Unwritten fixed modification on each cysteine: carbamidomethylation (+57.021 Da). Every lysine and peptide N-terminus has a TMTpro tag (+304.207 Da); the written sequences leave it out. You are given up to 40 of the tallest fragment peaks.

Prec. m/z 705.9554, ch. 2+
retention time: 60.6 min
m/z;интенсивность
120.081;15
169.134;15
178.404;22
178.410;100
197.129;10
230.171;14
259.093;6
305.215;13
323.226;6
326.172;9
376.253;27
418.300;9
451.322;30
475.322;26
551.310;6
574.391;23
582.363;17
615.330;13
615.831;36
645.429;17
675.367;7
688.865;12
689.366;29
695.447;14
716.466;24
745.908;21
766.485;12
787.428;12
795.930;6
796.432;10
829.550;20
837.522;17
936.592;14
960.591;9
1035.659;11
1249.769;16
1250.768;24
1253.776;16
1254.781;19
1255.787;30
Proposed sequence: AVVAALMK [very high]
Modified residues: only the fixed ones; Chemical formula: C52[13C]14H117N11[15N]4O15S; Calculated monoisotopic mass: 1409.8925 Da; Explained intensity: 37%; Cleavages seen: 7 of 7; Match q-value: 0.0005
Marked peaks: 305.215: whole tag | 376.253: b1 | 451.322: y1 | 475.322: b2 | 574.391: b3 | 582.363: y2 | 645.429: b4 | 695.447: y3 | 716.466: b5 | 766.485: y4 | 829.550: b6 | 837.522: y5 | 936.592: y6 | 960.591: b7 | 1035.659: y7

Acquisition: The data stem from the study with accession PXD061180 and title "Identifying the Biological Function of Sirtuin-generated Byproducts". The analysed material came from Homo sapiens. Conditions of this sample: strain: HCT116; material: cell lysate; extract: soluble fraction after 48-58 °C heat gradient; multiplexed treatments: water control, O-acetyl-ADP-ribose, ADP-ribose, nicotinamide, NAD, AMP (1 mM each). Protease used: trypsin. The peptide ions were fragmented by HCD; the mass spectrometer was Orbitrap Fusion Lumos.